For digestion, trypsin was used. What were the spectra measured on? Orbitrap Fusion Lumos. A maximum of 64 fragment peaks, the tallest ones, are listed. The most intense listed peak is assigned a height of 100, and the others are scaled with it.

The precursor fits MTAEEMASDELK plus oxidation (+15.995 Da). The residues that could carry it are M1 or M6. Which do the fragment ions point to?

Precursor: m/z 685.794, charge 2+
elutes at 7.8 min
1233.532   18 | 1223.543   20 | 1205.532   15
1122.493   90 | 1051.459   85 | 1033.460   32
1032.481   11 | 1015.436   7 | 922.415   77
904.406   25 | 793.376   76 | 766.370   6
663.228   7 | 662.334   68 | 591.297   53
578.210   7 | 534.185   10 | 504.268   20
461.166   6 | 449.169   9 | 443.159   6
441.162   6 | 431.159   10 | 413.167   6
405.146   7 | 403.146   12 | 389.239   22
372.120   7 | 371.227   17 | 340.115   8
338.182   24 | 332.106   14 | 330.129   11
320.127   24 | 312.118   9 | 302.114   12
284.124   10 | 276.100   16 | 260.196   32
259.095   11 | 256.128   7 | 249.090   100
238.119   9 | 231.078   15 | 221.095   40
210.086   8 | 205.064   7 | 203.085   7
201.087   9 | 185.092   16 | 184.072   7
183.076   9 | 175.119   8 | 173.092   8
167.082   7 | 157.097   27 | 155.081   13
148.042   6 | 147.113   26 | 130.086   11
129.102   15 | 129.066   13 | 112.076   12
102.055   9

Modification at M1 explains b2 at 249.090, y9 at 1051.459 and y10 at 1122.493; modification at M6 does not. Site = M1; peptide = M[Oxidation]TAEEMASDELK.

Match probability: 99%
Explained peaks: b2 at 249.090, y10 at 1122.493, y9 at 1051.459, y8 at 922.415, y7 at 793.376, y6 at 662.334, y5 at 591.297, a2 at 221.095, y2 at 260.196, y1 at 147.113, y8-H2O at 904.406, b3 at 320.127, y3 at 389.239, y4 at 504.268, y11 at 1223.543, y3-H2O at 371.227, b2-CH4SO at 185.092, b2-H2O at 231.078, y1-H2O at 129.102, y11-H2O at 1205.532, SDE internal at 332.106, TA-H2O internal at 155.081, b3-H2O at 302.114, ASDE internal at 403.146, y1-NH3 at 130.086, EE internal at 259.095, AEE internal at 330.129, b4-H2O at 431.159, AE-H2O internal at 183.076, AE internal at 201.087, AEE-H2O internal at 312.118, b4 at 449.169, immonium E at 102.055, TA internal at 173.092, MASD internal at 405.146, MA internal at 203.085, b5 at 578.210, b3-CH4SO at 256.128, AEEM internal at 461.166